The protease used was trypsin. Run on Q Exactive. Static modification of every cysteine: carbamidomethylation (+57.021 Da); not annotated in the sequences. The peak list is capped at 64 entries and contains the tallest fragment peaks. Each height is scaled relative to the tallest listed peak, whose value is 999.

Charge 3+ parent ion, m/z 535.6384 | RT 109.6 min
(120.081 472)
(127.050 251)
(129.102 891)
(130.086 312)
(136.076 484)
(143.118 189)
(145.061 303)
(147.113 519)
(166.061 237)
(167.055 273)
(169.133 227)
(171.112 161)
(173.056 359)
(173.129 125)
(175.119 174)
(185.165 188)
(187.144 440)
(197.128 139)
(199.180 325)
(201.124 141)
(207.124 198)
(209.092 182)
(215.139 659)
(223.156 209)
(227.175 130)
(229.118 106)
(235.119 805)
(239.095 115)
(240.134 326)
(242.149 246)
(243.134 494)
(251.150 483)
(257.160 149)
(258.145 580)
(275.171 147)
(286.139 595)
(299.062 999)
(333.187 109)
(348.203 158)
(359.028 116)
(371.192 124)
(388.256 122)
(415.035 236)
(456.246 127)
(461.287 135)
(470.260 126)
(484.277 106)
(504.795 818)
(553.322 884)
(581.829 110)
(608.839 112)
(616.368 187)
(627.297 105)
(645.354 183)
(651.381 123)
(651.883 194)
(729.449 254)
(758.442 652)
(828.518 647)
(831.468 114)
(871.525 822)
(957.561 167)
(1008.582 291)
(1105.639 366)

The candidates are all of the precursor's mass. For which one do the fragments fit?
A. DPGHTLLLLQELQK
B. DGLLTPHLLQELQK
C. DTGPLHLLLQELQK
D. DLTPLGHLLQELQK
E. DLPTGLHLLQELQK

B, peptide DGLLTPHLLQELQK. Compare the matched b and y ions: 6 for A, 12 for B, 6 for C, 9 for D and 9 for E.

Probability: 99%
Ion assignments:
129.102  y1-18
130.086  y1-17
145.061  a2
147.113  y1
173.056  b2
257.160  y2-18
258.145  a3
275.171  y2
286.139  b3
348.203  PHL internal
371.192  LQE internal
388.256  y3
461.287  PHLL internal
484.277  LLQE internal
504.795  y8^2
553.322  y9^2
645.354  y5
651.381  y11-18^2
651.883  y11-18^2 13C
758.442  y6
871.525  y7
1008.582  y8
1105.639  y9